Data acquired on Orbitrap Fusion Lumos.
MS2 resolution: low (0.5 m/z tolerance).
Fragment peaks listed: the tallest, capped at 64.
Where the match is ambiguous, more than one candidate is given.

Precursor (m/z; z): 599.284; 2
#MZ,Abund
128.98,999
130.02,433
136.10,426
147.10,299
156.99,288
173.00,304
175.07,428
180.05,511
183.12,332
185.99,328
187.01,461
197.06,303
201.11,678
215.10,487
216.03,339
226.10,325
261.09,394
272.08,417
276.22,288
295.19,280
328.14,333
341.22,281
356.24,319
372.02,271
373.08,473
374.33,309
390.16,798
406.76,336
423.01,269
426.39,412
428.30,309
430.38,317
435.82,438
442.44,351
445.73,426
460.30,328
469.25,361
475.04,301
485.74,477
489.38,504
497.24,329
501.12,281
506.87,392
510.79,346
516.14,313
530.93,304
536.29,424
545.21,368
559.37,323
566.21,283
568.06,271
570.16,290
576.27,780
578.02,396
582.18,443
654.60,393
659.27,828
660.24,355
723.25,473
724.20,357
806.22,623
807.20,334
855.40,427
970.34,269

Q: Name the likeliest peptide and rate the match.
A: VDLM(+15.99)M(+15.99)SVNTR
How sure: 99%

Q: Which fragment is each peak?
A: y1+ 175.07, y2+ 276.22, y3+ 390.16, y4+ 489.38, y5+ 576.27, y6+ 723.25, y7++ 435.82, b2+ 215.10, b3+ 328.14, b4+ 475.04, y1-H2O+ 156.99, b2-H2O+ 197.06, a2+ 187.01

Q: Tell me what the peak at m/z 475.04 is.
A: The identity of the m/z 475.04 peak is b4+: the first 4 residues (VDLM), charge 1+.

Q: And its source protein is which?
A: Hydroxysteroid dehydrogenase-like protein 2 (Hsdl2, Q4V8F9), residues 118 to 127.

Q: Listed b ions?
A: b2, b3 and b4.

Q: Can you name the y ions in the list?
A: y1, y2, y3, y4, y5, y6 and y7.